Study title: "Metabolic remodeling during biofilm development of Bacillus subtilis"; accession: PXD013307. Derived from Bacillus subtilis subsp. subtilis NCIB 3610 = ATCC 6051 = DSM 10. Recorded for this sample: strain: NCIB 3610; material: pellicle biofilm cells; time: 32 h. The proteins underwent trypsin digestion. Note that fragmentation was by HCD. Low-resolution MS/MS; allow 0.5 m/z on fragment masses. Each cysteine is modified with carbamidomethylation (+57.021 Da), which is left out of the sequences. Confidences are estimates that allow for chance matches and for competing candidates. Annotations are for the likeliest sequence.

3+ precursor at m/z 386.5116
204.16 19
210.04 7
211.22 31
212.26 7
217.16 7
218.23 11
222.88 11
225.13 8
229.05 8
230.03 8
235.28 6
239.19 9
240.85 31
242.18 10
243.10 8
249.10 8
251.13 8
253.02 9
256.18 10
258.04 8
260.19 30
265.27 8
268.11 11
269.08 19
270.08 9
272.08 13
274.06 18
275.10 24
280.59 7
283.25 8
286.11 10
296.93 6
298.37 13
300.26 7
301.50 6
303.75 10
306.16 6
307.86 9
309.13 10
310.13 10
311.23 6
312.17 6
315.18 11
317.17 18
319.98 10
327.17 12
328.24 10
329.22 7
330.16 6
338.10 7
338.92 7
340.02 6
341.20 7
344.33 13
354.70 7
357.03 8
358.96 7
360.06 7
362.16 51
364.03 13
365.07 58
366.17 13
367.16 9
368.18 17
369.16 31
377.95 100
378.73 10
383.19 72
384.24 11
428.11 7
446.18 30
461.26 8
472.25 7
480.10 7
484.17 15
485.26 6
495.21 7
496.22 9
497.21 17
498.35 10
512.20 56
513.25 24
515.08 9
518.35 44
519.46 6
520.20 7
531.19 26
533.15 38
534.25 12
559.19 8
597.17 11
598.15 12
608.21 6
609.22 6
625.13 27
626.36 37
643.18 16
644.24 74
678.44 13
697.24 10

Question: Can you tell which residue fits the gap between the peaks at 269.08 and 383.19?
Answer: The observed gap, 114.11, agrees with the residue mass of asparagine (N), 114.04.

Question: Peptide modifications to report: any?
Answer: The answer is no.

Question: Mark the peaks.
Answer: 204.16: y2 +GK, 362.16: y4 +GT, 461.26: y5 +V, 518.35: y6 +G, 678.44: y7 +C, 269.08: b2 +HM, 383.19: b3 +N, 240.85: b4(2+) +P, 697.24: b6 +CG, 384.24: b3 isotope, 519.46: y6 isotope

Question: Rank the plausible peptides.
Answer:
1. HMNPCGVGTGK [99%]

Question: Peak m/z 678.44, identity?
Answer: The ion y7 accounts for m/z 678.44: the last 7 residues (CGVGTGK), charge 1+.

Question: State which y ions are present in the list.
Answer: y2, y4, y5, y6 and y7.

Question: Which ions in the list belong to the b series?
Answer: b2, b3, b4 and b6.

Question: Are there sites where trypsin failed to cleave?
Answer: Zero missed sites.